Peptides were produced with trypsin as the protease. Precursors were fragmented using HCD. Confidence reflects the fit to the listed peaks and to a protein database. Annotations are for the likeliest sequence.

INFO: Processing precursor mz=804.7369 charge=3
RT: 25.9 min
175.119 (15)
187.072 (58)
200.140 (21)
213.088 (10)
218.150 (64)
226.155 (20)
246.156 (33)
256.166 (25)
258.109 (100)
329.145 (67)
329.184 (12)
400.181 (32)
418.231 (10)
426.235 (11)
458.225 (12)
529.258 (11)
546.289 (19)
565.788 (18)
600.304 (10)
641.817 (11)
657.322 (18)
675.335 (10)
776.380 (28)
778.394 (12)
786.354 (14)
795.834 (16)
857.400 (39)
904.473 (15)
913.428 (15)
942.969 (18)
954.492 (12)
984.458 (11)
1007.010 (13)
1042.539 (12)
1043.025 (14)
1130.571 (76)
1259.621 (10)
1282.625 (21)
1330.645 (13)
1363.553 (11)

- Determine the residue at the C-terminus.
  K (lysine).

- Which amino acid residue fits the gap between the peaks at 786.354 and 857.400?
  That is a gap of 71.046, so it matches alanine (A) (residue mass 71.037).

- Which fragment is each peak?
  y2 +AK 218.150, y4 +AE 418.231, y6 +GA 546.289, y7 +E 675.335, y8 +T 776.380, y9 +K 904.473, y11 +PE 1130.571, y11++ 565.788, y12 +E 1259.621, y13 +A 1330.645, y15++ +PK 778.394, y18++ +EEA 942.969, y19++ +K 1007.010, y20++ +A 1042.539, b2 +DA 187.072, b3 +A 258.109, b4 +A 329.145, b5 +A 400.181, b7 +KE 657.322, b8 +E 786.354, b9 +A 857.400, b13 1282.625, b13++ 641.817, y2-H2O 200.140, y3-H2O 329.184, y6-NH3 529.258, internal PK 226.155, internal EAPK 426.235, internal AKEE 458.225

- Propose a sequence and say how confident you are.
  - DAAAAKEEAPKAEPEKTEGAAEAK (secure, 99%)

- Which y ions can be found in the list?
  y2, y4, y6, y7, y8, y9, y11, y12, y13, y15, y18, y19 and y20.

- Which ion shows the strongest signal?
  m/z 258.109 is due to b3, that is, the first 3 residues (DAA), charge 1+.